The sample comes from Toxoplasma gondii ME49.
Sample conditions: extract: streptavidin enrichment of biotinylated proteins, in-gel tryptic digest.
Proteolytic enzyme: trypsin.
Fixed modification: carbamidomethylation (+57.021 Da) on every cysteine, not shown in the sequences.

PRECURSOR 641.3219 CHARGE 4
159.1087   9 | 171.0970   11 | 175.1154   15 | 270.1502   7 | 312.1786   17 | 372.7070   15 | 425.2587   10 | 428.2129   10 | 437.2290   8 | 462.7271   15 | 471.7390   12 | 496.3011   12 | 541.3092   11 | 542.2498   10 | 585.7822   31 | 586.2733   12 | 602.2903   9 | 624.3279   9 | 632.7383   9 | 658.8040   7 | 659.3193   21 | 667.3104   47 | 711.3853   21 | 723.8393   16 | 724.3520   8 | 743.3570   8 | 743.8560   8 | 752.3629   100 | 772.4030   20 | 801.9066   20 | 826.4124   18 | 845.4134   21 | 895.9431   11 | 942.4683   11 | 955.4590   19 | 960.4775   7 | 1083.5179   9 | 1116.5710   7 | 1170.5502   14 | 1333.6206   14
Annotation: 312.18 = y2 +HR, 425.26 = y3 +L, 496.30 = y4 +A, 711.39 = y6 +SQ, 826.41 = y7 +D, 955.46 = y8 +E, 1083.52 = y9 +Q, 1170.55 = y10 +S, 585.78 = y10++, 1333.62 = y11 +Y, 667.31 = y11++, 723.84 = y12++ +I, 752.36 = y13++ +G, 801.91 = y14++ +V, 845.41 = y15++ +S, 895.94 = y16++ +T, 602.29 = b5, 659.32 = b6 +G, 772.40 = b7 +I, 437.23 = b8++ +T, 960.48 = b9 +S, 1116.57 = b11 +VG, 658.80 = y11-NH3++, 743.36 = y13-H2O++, 743.86 = y13-NH3++, 942.47 = b9-H2O, 471.74 = b9-H2O++
Interpretation: ACKELGITSVGIYSQEDSQALHR
Chance of being right: 0.99
Mods: only the fixed ones
Formula: C108H176N32O38S
Monoisotopic mass: 2561.2544 Da
Precursor error: +1.6 ppm
Share of listed intensity explained: 78%
Bond coverage: 16 of 22
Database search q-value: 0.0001
Protein: pyruvate carboxylase (TGME49_284190, S8F846)
Species: Toxoplasma gondii
Neutral mass: 2561.258 Da